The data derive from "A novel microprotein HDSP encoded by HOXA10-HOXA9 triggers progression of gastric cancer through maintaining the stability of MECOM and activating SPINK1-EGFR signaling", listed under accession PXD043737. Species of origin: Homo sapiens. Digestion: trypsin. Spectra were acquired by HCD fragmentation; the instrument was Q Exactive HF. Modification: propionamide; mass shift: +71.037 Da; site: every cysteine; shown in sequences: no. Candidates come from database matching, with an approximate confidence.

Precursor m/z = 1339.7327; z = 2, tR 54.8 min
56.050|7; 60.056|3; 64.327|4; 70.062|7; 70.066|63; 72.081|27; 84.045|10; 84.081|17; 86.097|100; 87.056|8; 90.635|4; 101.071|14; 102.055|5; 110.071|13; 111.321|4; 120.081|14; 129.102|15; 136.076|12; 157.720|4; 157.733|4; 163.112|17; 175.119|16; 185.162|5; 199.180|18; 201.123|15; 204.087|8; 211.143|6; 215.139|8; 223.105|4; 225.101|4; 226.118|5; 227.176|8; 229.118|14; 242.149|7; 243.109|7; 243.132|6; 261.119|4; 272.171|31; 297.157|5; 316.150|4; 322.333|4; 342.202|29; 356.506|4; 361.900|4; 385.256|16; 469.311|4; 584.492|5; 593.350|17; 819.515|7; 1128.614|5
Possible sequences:
  LLDLSSNQLIDENQLYLIAHLPR (prob. 90%)
Elemental formula: C120H196N32O37; Calculated monoisotopic mass: 2677.4439 Da; Share of listed intensity explained: 67%; Bonds covered: 7 of 22; Organism: Homo sapiens; Precursor neutral mass: 2677.451 Da; Order not shown by the fragments: L4-Y16, A19-H20
Ions assigned:
56.050|7 (?); 60.056|3 (?); 64.327|4 (?); 70.062|7 (?); 70.066|63 (imm(P)); 72.081|27 (?); 84.045|10 (imm(E-H2O)); 84.081|17 (?); 86.097|100 (imm(L/I)); 87.056|8 (imm(N)); 90.635|4 (?); 101.071|14 (imm(Q)); 102.055|5 (imm(E)); 110.071|13 (imm(H)); 111.321|4 (?); 120.081|14 (?); 129.102|15 (?); 136.076|12 (imm(Y)); 157.720|4 (?); 157.733|4 (?); 163.112|17 (?); 175.119|16 (y1); 185.162|5 (?); 199.180|18 (a2); 201.123|15 (int. LS); 204.087|8 (?); 211.143|6 (int. LP); 215.139|8 (?); 223.105|4 (?); 225.101|4 (?); 226.118|5 (?); 227.176|8 (b2); 229.118|14 (int. LD); 242.149|7 (int. QL); 243.109|7 (int. NQ); 243.132|6 (?); 261.119|4 (?); 272.171|31 (y2); 297.157|5 (?); 316.150|4 (int. DLS); 322.333|4 (?); 342.202|29 (b3); 356.506|4 (?); 361.900|4 (?); 385.256|16 (y3); 469.311|4 (?); 584.492|5 (?); 593.350|17 (y5); 819.515|7 (y7); 1128.614|5 (?)